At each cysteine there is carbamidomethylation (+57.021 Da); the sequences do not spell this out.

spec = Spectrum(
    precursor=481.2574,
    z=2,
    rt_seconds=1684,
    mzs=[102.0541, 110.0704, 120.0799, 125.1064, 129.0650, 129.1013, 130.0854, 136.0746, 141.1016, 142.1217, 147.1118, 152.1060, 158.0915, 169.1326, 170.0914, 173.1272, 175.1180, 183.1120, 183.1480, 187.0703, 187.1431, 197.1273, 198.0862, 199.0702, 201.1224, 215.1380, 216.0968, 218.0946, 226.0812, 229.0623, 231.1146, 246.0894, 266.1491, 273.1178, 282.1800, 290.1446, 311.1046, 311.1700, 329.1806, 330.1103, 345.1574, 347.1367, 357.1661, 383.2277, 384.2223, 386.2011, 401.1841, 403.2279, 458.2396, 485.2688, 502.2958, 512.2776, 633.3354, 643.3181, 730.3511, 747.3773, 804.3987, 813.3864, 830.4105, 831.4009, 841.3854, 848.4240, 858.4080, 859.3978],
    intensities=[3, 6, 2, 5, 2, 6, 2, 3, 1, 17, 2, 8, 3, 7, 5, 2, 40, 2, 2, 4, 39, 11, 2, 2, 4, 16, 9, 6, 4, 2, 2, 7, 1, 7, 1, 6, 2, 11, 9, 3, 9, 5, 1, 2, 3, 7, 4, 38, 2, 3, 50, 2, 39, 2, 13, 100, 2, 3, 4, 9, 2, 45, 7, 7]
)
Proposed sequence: LTNMVIDR, probability 0.65; or LTNMVLDR, probability 0.30
Measured neutral mass: 960.500 Da
Annotation (best match): y1-NH3 (158.0915), y1 (175.1180), a2 (187.1431), b2-H2O (197.1273), internal TN-H2O (198.0862), b2 (215.1380), internal TN (216.0968), internal NM-CO (218.0946), internal MV (231.1146), internal NM (246.0894), y2-NH3 (273.1178), y2 (290.1446), b3-H2O (311.1700), b3 (329.1806), internal NMV (345.1574), internal TNM (347.1367), y3-NH3 (386.2011), y3 (403.2279), internal NMVI (458.2396), y4-NH3 (485.2688), y4 (502.2958), y5 (633.3354), y6-NH3 (730.3511), y6 (747.3773), y7-H2O (830.4105), y7-NH3 (831.4009), y7 (848.4240)

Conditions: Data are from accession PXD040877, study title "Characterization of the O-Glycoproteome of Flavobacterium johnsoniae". The sample comes from Flavobacterium johnsoniae UW101. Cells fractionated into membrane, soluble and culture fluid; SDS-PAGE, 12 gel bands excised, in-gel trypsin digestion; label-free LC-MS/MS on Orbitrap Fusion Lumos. Conditions of this sample: strain: UW101; material: soluble fraction; extract: SDS-PAGE gel bands, trypsin digest. enzyme=trypsin. The mass spectrometer used for acquisition was Orbitrap Fusion Lumos.